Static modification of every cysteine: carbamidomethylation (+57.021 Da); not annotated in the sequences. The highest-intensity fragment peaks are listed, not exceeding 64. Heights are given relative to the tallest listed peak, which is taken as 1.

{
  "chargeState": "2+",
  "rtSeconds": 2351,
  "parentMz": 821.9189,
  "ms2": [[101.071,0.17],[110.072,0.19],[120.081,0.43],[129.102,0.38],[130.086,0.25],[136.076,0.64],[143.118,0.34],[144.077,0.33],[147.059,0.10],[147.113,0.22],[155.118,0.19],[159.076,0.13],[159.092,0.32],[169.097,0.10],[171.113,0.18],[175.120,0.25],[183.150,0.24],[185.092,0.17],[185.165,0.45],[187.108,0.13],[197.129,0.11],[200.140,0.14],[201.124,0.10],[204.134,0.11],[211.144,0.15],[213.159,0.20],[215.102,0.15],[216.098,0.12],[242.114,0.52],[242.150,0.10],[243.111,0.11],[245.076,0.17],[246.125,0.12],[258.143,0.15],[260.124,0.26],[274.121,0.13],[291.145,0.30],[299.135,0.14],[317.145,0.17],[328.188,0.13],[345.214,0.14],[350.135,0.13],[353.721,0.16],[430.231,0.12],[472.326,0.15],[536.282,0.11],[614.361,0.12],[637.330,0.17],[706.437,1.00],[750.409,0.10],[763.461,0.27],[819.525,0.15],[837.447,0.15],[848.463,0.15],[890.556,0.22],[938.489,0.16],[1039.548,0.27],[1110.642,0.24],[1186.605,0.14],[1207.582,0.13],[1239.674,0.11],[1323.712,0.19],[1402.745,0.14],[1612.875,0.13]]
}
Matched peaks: 101.07 -> Q immonium, 120.08 -> F immonium, 129.10 -> y1-H2O, 130.09 -> y1-NH3, 147.11 -> y1, 185.17 -> a2, 213.16 -> b2, 258.14 -> y2-NH3, 328.19 -> b3, 536.28 -> y4, 637.33 -> y5, 750.41 -> y6, 837.45 -> y7, 938.49 -> y8, 1039.55 -> y9, 1186.61 -> y10
Possible peptides:
#1 LVDEFTTSLTNFQK, 0.99
Mods: none; Elemental formula: C74H115N17O25; Calculated mass: 1641.8250 Da; Precursor mass error: -1.1 ppm; Share of listed intensity explained: 26%; Bond coverage: 10 of 13; Protein's organism: Equus caballus; Measured neutral mass: 1641.823 Da; Residues the ladder does not order: L1-V2, N11-Q13

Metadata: The sample is from Equus caballus. Protein digestion was performed with trypsin. Acquired on Q Exactive HF with HCD.